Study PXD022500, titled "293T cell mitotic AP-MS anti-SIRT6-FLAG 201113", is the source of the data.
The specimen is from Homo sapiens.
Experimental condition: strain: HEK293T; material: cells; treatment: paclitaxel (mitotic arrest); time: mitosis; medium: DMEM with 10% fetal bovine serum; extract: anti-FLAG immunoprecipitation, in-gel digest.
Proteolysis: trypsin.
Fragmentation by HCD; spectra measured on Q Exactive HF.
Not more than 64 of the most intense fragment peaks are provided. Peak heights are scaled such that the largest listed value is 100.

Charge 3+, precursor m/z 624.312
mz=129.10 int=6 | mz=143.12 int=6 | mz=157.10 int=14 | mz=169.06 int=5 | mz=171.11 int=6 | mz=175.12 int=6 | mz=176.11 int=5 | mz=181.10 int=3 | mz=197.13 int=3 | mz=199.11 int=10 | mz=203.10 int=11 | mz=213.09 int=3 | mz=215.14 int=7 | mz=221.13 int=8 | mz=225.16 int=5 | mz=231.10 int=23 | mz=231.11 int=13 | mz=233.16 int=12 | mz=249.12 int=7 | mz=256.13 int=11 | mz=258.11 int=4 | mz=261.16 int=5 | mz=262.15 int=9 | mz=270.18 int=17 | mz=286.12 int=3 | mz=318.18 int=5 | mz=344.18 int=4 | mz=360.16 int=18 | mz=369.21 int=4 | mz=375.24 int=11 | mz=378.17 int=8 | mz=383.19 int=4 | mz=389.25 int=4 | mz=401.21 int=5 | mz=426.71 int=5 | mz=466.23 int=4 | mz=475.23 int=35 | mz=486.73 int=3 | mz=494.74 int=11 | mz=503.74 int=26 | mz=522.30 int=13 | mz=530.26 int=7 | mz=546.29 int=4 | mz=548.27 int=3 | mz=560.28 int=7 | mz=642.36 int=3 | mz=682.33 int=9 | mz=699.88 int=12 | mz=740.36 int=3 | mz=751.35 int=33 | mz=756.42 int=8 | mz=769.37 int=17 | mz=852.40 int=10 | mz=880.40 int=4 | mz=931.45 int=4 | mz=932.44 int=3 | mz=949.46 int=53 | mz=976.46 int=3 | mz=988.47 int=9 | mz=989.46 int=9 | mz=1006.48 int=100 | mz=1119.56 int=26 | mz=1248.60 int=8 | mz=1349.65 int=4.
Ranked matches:
* VGLFTEIGPM(cam)SC(cam)FISR [speculative]
* VGLFTE(cam)IGPMSC(cam)FISR [speculative]
Peak assignments for the leading candidate:
ion	m/z
a2	129.10
b2	157.10
y1	175.12
y2	262.15
b3	270.18
y3	375.24
y4	522.30
y5	682.33
y6-18	751.35
y6	769.37